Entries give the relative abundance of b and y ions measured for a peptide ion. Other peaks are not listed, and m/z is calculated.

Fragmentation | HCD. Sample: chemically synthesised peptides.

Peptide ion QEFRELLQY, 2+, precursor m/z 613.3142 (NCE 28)
182.081 30 y1
258.108 9 b2
310.140 25 y2
345.664 2 b5^2+
402.206 12 b6^2+
405.177 1 b3
423.224 5 y3
458.748 13 b7^2+
522.777 18 b8^2+
561.278 3 b4
690.321 8 b5
803.405 35 b6
821.452 4 y6
916.489 100 b7
968.520 20 y7
1044.547 25 b8
1097.563 4 y8

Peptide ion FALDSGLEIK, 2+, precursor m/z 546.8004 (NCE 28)
147.113 5 y1
219.113 73 b2
260.197 8 y2
332.197 6 b3
381.206 1 y7^2+
389.239 4 y3
437.748 6 y8^2+
447.224 4 b4
473.266 1 y9^2+
502.324 2 y4
534.256 1 b5
559.345 9 y5
591.277 1 b6
646.377 34 y6
704.361 1 b7
761.404 66 y7
833.404 1 b8
874.488 100 y8
945.525 29 y9

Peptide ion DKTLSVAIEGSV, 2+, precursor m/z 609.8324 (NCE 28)
118.086 88 y1
205.118 100 y2
244.129 55 b2
262.140 37 y3
345.177 16 b3
358.203 10 b7^2+
391.182 68 y4
414.745 15 b8^2+
458.261 33 b4
479.266 27 b9^2+
504.266 36 y5
507.777 10 b10^2+
545.293 16 b5
575.304 61 y6
644.361 69 b6
674.372 11 y7
715.398 77 b7
761.404 12 y8
828.483 85 b8
957.525 57 b9
1014.547 40 b10
1101.579 28 b11

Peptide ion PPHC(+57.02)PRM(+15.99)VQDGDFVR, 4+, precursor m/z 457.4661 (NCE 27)
137.597 1 y2^2+
166.589 2 b3^2+
175.119 26 y1
211.132 15 y3^2+
246.605 4 b4^2+
268.645 4 y4^2+
274.187 62 y2
298.135 9 b7^3+
331.158 6 b8^3+
332.172 4 b3
354.669 1 y6^2+
373.182 2 b6^2+
373.844 18 b9^3+
412.187 25 b10^3+
421.256 100 y3
431.194 1 b11^3+
446.699 19 b7^2+
492.202 4 b4
496.234 61 b8^2+
536.283 50 y4
560.263 25 b9^2+
577.268 4 y14^3+
589.255 2 b5
593.304 42 y5
617.776 15 b10^2+
646.287 16 b11^2+
668.327 2 y11^2+
703.801 22 b12^2+
708.331 54 y6

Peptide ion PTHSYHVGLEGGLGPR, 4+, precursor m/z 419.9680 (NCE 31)
136.589 3 y2^2+
165.100 6 y3^2+
175.119 20 y1
199.108 3 b2
221.642 3 y4^2+
272.172 18 y2
329.193 100 y3
362.164 13 b6^2+
374.517 2 b10^3+
411.698 3 b7^2+
440.209 35 b8^2+
442.277 16 y4
496.751 16 b9^2+
499.299 8 y5
556.320 12 y6
561.272 9 b10^2+
589.783 17 b11^2+
618.294 18 b12^2+
723.321 8 b6
822.389 2 b7
879.411 3 b8

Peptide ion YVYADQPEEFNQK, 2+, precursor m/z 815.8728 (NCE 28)
147.113 7 y1
263.139 66 b2
275.171 6 y2
389.214 13 y3
426.202 34 b3
497.239 10 b4
536.283 15 y4
612.266 6 b5
665.325 8 y5
684.807 13 y11^2+
740.325 5 b6
794.368 9 y6
891.421 100 y7
1019.479 11 y8
1134.506 32 y9
1205.543 33 y10
1368.607 30 y11

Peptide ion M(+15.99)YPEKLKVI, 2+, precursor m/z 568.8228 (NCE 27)
132.102 5 y1
231.170 24 y2
311.106 42 b2
359.265 8 y3
408.159 2 b3
413.773 26 y7^2+
453.741 13 b7^2+
472.349 4 y4
495.305 2 y8^2+
503.276 52 b8^2+
537.201 2 b4
600.444 5 y5
665.296 3 b5
729.487 3 y6
778.380 12 b6
826.540 100 y7
906.475 17 b7
989.603 4 y8
1005.544 3 b8

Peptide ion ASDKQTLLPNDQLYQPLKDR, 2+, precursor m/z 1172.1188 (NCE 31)
175.119 13 y1
290.146 5 y2
402.198 6 b4
418.241 5 y3
530.257 14 b5
628.378 29 y5
631.305 11 b6
743.886 3 y12^2+
744.389 22 b7
756.436 8 y6
857.473 28 b8
919.500 7 y7
954.525 2 b9
963.502 2 b17^2+
971.523 1 y16^2+
1032.584 4 y8
1035.571 8 y17^2+
1093.084 2 y18^2+
1160.642 19 y9
1183.595 4 b11
1275.669 2 y10
1389.712 3 y11
1424.738 1 b13
1486.765 100 y12
1599.849 23 y13
1712.933 8 y14
1715.860 2 b15
1813.981 9 y15
1925.997 2 b17
1942.039 1 y16